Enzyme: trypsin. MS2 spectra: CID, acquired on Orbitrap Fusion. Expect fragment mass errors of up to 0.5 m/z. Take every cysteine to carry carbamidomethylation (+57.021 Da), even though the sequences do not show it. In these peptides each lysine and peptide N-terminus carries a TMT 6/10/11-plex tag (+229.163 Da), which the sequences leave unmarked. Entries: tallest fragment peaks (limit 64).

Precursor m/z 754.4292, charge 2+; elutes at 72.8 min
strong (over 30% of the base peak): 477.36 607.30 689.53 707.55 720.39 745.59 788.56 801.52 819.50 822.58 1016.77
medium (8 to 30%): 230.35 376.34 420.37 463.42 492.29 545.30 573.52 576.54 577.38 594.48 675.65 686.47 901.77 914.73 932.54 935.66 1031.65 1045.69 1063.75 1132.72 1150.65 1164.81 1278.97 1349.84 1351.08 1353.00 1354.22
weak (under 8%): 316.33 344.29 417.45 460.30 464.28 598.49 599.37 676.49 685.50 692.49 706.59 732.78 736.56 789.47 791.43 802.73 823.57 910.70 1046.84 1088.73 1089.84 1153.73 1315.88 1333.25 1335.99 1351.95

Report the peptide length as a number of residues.
The peptide is 9 residues long.

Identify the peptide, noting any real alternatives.
NTQLDLMSK
Reliability: 99%
Not ruled out: -

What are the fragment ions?
316.33 = a1, 344.29 = b1, 376.34 = y1, 417.45 = a2, 463.42 = y2, 545.30 = a3, 573.52 = b3, 576.54 = y3-H2O, 577.38 = y3-H2O M+1, 594.48 = y3, 686.47 = b4, 707.55 = y4, 745.59 = p-H2O^2+, 801.52 = b5, 822.58 = y5, 823.57 = y5 M+1, 914.73 = b6, 935.66 = y6, 1045.69 = b7, 1046.84 = b7 M+1, 1063.75 = y7, 1132.72 = b8, 1164.81 = y8

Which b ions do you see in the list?
b1, b3, b4, b5, b6, b7 and b8.

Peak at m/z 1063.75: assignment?
For m/z 1063.75, the assignment is y7: the last 7 residues (QLDLMSK), charge 1+.

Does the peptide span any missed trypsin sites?
Missed sites: 0.